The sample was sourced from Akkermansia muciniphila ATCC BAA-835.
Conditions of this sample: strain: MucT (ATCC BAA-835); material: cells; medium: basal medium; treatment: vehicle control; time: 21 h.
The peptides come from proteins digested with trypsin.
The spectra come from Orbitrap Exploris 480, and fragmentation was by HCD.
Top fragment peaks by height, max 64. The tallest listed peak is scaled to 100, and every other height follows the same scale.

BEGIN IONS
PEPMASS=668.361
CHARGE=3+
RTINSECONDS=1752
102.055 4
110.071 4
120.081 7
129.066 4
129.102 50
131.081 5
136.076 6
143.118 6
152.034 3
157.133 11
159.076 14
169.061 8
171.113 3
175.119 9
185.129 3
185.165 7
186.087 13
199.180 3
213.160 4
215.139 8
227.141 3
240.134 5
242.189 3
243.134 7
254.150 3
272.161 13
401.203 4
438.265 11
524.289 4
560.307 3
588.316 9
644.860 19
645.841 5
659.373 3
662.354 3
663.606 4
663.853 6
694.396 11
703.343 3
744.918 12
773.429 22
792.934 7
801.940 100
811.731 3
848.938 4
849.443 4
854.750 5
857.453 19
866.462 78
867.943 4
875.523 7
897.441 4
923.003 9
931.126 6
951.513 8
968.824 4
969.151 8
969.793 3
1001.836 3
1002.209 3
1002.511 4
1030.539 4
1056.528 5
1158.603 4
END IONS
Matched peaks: 102.055 immonium E; 120.081 immonium F; 131.081 a2; 143.118 internal GL-CO; 159.076 b2; 171.113 internal GL; 175.119 y1; 185.165 internal VI-CO; 186.087 internal QG; 213.160 internal VI; 215.139 internal LE-CO; 243.134 internal LE; 254.150 b3-H2O; 272.161 b3; 401.203 b4; 438.265 y7^2; 524.289 y9^2; 588.316 y10^2; 644.860 y11^2; 662.354 prec-H2O^3; 694.396 y12^2; 744.918 y13^2; 773.429 y14^2; 792.934 y15-H2O^2; 801.940 y15^2; 857.453 y16-H2O^2; 866.462 y16^2; 875.523 y7; 923.003 y17^2; 951.513 y18^2; 1030.539 y9-NH3; 1158.603 y10-NH3
Top candidate: TGLEGGTVIQGDAVQFVRR
How sure: secure, 99%
Other contenders: none in contention
Modifications: none
Formula: C86H143N27O28
Theoretical neutral mass: 2002.0596 Da
Share of listed intensity explained: 70%
Cleavages seen: 12 of 18
From protein: Methyltransferase (Amuc_0475, B2UNU3)
Residues the ladder does not order: G11-D12, A13-R18